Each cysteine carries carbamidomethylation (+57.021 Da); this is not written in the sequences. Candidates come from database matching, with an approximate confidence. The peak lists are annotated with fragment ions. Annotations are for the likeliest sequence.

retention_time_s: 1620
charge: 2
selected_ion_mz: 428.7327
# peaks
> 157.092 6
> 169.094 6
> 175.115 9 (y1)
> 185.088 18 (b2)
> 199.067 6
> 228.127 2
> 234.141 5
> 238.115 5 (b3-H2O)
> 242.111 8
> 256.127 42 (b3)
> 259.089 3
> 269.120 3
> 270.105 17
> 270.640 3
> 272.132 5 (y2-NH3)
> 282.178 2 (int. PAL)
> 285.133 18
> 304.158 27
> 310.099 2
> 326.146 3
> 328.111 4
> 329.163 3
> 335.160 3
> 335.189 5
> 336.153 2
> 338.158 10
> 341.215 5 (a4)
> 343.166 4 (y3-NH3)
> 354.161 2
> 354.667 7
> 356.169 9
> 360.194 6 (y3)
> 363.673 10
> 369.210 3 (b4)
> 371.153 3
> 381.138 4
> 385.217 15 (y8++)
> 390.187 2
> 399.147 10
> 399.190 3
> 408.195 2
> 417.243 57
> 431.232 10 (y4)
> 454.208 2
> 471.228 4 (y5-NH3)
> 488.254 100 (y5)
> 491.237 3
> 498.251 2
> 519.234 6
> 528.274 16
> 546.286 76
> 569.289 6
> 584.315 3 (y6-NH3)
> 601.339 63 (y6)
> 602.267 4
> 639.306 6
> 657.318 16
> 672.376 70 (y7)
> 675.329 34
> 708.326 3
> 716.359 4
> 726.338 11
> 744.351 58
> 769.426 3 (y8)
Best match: SPALGAANR (confidence 0.99)
Modifications: none
Molecular formula: C35H61N13O12
Monoisotopic mass: 855.4563 Da
Mass error: -6.3 ppm
Matched intensity: 43%
Bonds covered: 7 of 8
Observed mass: 855.451 Da
Residues whose order the peaks leave open: A7-N8
Further peaks fit a co-eluting peptide: HFAYTSK (2+, m/z 427.21): y2 234.14, b2 285.13, y3 335.19, b3 356.17, y4 498.25, b4 519.23, y5 569.29, y6 716.36

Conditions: The protein sample was treated with trypsin for digestion. Data acquired on impact II.